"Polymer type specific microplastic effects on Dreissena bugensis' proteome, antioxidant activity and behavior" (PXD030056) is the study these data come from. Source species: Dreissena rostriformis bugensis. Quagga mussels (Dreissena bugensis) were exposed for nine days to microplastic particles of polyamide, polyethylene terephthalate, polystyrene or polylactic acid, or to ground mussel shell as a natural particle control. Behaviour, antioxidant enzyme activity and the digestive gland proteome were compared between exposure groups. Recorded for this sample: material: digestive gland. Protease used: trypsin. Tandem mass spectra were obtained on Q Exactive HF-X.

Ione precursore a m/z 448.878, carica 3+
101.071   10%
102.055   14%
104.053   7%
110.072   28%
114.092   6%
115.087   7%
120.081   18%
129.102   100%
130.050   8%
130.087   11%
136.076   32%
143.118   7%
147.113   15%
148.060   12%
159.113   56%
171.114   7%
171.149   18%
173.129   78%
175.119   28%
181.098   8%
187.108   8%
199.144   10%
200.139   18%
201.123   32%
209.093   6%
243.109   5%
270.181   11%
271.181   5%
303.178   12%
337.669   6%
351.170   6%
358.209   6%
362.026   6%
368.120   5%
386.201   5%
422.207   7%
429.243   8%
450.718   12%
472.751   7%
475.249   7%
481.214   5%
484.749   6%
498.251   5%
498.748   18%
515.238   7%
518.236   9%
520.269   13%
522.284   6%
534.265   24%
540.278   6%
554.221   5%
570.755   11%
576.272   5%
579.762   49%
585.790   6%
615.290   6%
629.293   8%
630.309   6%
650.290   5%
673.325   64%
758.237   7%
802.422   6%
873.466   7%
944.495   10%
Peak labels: 175.119 (y1) | 615.290 (y4) | 386.201 (y5(2+)) | 450.718 (y6(2+)) | 515.238 (y7(2+)) | 579.762 (y8(2+)) | 629.293 (y9(2+)) | 187.108 (b2) | 570.755 (y8-H2O(2+)) | 159.113 (a2) | 102.055 (E immonium) | 136.076 (Y immonium)
Suggested sequence: SVEEERNYYR
Match confidence: firm
Not ruled out: n/a
Mods: none
Monoisotopic mass: 1343.6106 Da
Share of listed intensity explained: 25%
Bonds covered: 7 of 9
Protein: Centrosomal protein of 135 kDa (DPMN_109726, A0A9D4QM92)
Order taken from the database: N7-Y9